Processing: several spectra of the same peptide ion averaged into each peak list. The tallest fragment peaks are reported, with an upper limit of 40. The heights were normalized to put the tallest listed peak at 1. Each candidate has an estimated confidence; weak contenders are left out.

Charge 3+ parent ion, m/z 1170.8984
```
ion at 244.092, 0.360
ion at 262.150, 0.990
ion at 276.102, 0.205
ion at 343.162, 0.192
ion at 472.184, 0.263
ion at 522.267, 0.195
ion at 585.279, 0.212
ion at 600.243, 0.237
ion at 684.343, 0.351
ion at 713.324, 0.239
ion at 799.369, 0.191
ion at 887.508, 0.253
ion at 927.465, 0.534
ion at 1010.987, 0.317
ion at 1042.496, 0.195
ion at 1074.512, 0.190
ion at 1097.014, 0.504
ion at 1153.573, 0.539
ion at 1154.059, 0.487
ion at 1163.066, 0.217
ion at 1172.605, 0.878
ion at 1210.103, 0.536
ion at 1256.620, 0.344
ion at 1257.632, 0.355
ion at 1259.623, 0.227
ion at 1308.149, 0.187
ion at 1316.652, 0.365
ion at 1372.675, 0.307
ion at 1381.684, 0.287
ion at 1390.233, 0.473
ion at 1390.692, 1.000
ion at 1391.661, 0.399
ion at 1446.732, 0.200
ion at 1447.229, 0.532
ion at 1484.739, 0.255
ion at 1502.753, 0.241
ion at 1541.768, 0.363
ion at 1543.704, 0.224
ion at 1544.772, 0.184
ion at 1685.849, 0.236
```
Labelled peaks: y2 at 262.15, y5 at 585.28, y6 at 684.34, y7 at 799.37, y8 at 927.47, y9 at 1042.50, y11 at 1256.62, y13 at 1484.74, y18 2+ at 1010.99, y20 2+ at 1097.01, y21 2+ at 1153.57, y22 2+ at 1210.10, y23 2+ at 1259.62, y25 2+ at 1390.69, y26 2+ at 1447.23, b2 at 244.09, b3 at 343.16, y24-H2O 2+ at 1308.15, y25-H2O 2+ at 1381.68, y27-NH3 2+ at 1502.75, b4-H2O at 472.18, b5-H2O at 600.24, b6-H2O at 713.32, b9-H2O at 1074.51, internal M[Oxidation]Q at 276.10, y21 2+ M+1 at 1154.06, y11 M+1 at 1257.63
Peptide matches:
- ENVM[Oxidation]QLFN[Deamidated]VLLGDNHGLDIDTLDKDVAHDSR: 99%
Matched intensity: 70%; Bond coverage: 17 of 30; Source protein: Glycine dehydrogenase (decarboxylating) (gcvP, P33195); Location: 431-461; Taxon: Escherichia coli; Stretches of unproven order: E1-N2, M4-Q5, F7-N8, G12-D13, N14-D18, I19-D20, T21-L22, A27-D29, S30-R31

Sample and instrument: Taxon: Escherichia coli. The method of fragmentation was HCD.